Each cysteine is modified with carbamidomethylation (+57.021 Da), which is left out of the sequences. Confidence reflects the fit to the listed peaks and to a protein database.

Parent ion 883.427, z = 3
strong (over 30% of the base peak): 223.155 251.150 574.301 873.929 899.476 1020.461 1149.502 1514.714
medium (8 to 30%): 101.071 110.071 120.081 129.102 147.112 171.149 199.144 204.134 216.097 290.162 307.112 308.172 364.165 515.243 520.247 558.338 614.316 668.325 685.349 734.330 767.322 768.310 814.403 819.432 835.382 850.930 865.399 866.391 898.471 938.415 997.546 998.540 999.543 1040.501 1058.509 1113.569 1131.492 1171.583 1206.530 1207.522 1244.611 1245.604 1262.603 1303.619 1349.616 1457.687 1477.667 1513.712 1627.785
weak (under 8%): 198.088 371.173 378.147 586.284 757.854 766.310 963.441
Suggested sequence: VVETNAAGTSQIQSIEGQTCPLCGK - 99%
Mods: only the fixed ones; Formula: C108H182N32O41S2; Theoretical neutral mass: 2647.2582 Da; Cleavages seen: 16 of 24; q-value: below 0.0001; Precursor neutral mass: 2647.259 Da; Order not shown by the fragments: E3-A6, G8-Q11, P21-L22
What each peak is:
- 101.071: Imm-Q
- 129.102: y1-18
- 147.112: y1
- 171.149: a2
- 199.144: b2
- 204.134: y2
- 364.165: y3
- 371.173: int. CPL
- 574.301: y5
- 614.316: b6
- 668.325: b7-17
- 685.349: b7
- 734.330: y6
- 835.382: y7
- 963.441: y8
- 1020.461: y9
- 1040.501: b11-18
- 1058.509: b11
- 1131.492: y10-18
- 1149.502: y10
- 1171.583: b12
- 1262.603: y11
- 1349.616: y12
- 1477.667: y13
Probably co-isolated: HLGPDMDVPAGDIGVGGR [z=2] - b2 251.150, b3 308.172, y6 558.338, y10 898.471, y11 997.546

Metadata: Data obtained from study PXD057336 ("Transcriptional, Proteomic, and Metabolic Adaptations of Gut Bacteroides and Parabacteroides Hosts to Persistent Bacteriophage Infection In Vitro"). Protein cleavage by trypsin. The measurements used Orbitrap Exploris 480 as the mass spectrometer and HCD for fragmentation.